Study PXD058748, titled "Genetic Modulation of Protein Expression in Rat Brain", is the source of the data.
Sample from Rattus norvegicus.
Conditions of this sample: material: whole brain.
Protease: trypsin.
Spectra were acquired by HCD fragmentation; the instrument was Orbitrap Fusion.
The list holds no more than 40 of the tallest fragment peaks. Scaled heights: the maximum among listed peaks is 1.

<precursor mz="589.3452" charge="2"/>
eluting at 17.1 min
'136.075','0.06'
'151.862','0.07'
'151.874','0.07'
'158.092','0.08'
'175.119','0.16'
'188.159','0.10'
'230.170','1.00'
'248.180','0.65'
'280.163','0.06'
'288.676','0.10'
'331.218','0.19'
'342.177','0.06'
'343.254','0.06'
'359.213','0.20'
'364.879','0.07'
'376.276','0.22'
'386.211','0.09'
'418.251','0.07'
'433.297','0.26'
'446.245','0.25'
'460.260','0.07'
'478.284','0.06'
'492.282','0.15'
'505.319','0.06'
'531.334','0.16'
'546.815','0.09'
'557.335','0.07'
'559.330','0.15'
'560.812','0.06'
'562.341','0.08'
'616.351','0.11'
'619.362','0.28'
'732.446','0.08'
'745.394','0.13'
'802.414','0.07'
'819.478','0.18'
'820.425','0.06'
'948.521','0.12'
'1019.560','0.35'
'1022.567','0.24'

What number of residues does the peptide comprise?
7 residues in total.

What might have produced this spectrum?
{"(tmt)-ESIGEGK(tmt)": "99%"}

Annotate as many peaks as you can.
376.276 y1
433.297 y2
562.341 y3
619.362 y4
732.446 y5
819.478 y6
359.213 b1
446.245 b2
559.330 b3
616.351 b4
745.394 b5
802.414 b6
331.218 a1
418.251 a2
531.334 a3
230.170 cleaved tag

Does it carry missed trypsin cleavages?
Count: 0.